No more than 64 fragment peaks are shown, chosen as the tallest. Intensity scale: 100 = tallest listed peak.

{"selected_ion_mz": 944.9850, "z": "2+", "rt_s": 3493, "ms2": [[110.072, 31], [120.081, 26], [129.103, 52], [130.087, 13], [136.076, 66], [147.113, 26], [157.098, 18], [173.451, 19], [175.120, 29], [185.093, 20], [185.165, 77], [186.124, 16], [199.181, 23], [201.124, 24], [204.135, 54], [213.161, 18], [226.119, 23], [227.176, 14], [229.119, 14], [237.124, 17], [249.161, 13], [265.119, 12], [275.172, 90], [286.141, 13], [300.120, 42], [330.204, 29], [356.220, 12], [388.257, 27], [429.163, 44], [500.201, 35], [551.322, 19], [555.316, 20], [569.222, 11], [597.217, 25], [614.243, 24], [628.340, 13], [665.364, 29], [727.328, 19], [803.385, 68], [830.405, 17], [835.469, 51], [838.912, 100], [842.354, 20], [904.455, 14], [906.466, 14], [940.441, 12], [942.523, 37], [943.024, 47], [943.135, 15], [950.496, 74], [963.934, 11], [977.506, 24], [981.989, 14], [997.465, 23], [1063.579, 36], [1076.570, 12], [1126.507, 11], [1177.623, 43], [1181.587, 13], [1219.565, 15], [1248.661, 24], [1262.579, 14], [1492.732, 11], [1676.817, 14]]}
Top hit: VIPSDEANLDGLNYIAGK
Confidence: 99%
Mods: none; Error: -1.2 ppm; Intensity explained: 61%; Precursor neutral mass: 1887.955 Da
Peak identities:
y1-H2O 129.103
y1-NH3 130.087
immonium Y 136.076
y1 147.113
int. PS-CO 157.098
int. PS 185.093
a2 185.165
y2-H2O 186.124
int. LD-CO 201.124
y2 204.135
b2 213.161
int. LD 229.119
y3 275.172
int. LDG 286.141
int. PSD 300.120
y4 388.257
int. PSDE 429.163
int. PSDEA 500.201
y5 551.322
int. PSDEAN 614.243
y6 665.364
y16-NH3++ 830.405
y8 835.469
y16++ 838.912
y9 950.496
y10 1063.579
y11 1177.623
y12 1248.661
y14 1492.732
y16 1676.817

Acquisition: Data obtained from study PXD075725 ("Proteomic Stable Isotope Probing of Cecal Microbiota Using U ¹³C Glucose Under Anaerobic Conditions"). The sample: organism: mouse cecal microbiota; treatment: 100% U-13C glucose labelling; medium: deoxygenated M9 medium with 0.3 g/L sodium thioglycolate; setting: anaerobic incubation. For digestion, trypsin was used. MS instrument: Orbitrap Fusion Lumos | fragmentation: HCD.